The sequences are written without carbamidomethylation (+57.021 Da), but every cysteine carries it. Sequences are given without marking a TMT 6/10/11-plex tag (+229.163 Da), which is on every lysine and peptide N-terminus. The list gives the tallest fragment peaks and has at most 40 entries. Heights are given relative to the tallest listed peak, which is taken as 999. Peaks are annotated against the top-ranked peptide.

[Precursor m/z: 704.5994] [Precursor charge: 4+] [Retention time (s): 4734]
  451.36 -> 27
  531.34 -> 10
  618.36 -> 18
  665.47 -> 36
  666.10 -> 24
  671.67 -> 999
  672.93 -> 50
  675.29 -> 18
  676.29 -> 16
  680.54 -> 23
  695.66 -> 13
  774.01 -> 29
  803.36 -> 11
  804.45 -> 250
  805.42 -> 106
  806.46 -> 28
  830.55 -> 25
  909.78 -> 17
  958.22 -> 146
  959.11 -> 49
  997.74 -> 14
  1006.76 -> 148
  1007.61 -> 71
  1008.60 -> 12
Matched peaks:
m/z 671.67: y_18+++
m/z 804.45: b_6+
m/z 1006.76: y_18++
m/z 958.22: y_17++
m/z 805.42: b_6+ isotope
m/z 774.01: y_13++
m/z 618.36: b_4+
m/z 803.36: y_6+
m/z 531.34: b_3+
Leading candidate: TLSSGEPPGTLTSAMTHDEDLDRR
Conf.: high
Mods: only the fixed ones; Precursor error: +1.0 ppm; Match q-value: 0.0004; Protein match: Coiled-coil domain-containing protein 93 (CCDC93, Q567U6); Protein positions: 433-456; Protein's organism: Homo sapiens; Order not shown by the fragments: T1-S3, G5-E6, P8-L11, T12-D18, E19-R24

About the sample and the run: Origin (species): Homo sapiens. Recorded for this sample: material: GFP-trap pulldown from cultured cells; treatment: GFP-trap pull-down; method: TMT 10plex, high-pH fractionated, SPS-MS3, Proteome Discoverer result file. Proteolysis was carried out with trypsin. Fragmentation = CID. The fragment scans are low resolution (about ±0.5 m/z).